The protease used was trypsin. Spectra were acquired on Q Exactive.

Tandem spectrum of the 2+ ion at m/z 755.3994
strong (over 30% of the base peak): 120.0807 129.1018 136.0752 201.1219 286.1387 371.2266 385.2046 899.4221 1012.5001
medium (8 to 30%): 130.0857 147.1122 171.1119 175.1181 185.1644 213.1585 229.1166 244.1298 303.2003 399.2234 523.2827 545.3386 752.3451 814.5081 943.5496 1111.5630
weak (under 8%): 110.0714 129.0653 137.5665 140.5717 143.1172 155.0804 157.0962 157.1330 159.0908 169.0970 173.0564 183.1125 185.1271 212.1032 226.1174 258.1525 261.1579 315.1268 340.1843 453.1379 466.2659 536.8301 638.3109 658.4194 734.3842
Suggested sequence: IGDIVIFNDGYGVK
How sure: very high, 99%
Mods: none
Formula: C70H108N16O21
Error: -2.1 ppm
Backbone bonds with an ion: 11 of 13
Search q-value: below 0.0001
Measured neutral mass: 1508.784 Da
Residues whose order the peaks leave open: I1-G2, G12-V13
Peak identities:
  120.0807 immonium F
  129.1018 y1-H2O
  130.0857 y1-NH3
  136.0752 immonium Y
  143.1172 a2
  147.1122 y1
  157.0962 int(GV)
  171.1119 b2
  173.0564 int(GD)
  185.1644 int(IV-CO)
  201.1219 int(DI-CO)
  213.1585 int(IV)
  229.1166 int(DI)
  261.1579 int(IF)
  286.1387 b3
  303.2003 y3
  371.2266 a4
  385.2046 int(GDIV)
  399.2234 b4
  466.2659 y4
  523.2827 y5
  638.3109 y6
  752.3451 y7
  899.4221 y8
  1012.5001 y9
  1111.5630 y10